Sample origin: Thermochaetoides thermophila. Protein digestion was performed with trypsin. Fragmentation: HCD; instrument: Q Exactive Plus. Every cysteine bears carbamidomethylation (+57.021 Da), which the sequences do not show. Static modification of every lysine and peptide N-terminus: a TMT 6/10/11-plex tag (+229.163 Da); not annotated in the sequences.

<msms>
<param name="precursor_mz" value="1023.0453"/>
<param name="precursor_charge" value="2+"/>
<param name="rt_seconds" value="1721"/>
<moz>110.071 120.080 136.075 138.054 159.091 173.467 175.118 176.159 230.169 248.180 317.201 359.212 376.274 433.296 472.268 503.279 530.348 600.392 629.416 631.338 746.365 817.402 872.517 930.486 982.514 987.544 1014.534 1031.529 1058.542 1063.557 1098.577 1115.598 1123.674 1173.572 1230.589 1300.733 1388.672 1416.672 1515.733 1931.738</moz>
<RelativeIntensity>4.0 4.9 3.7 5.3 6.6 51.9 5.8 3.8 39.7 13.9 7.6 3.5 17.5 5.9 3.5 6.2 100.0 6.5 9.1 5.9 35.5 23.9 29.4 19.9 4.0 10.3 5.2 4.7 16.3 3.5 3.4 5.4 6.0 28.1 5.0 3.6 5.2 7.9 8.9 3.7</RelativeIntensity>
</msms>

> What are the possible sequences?
SWQDAIQDGWVPGK, probability 99%

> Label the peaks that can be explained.
ion	m/z
y1 +K	376.274
y2 +G	433.296
y3 +P	530.348
y4 +V	629.416
y6 +GW	872.517
y7 +D	987.544
y8 +Q	1115.598
b1 +S	317.201
b2 +W	503.279
b3 +Q	631.338
b4 +D	746.365
b5 +A	817.402
b6 +I	930.486
b7 +Q	1058.542
b8 +D	1173.572
b9 +G	1230.589
b10 +W	1416.672
b11 +V	1515.733
y8-NH3	1098.577
a10	1388.672
prec-NH3 2+	1014.534
Imm-W	159.091
whole tag	230.169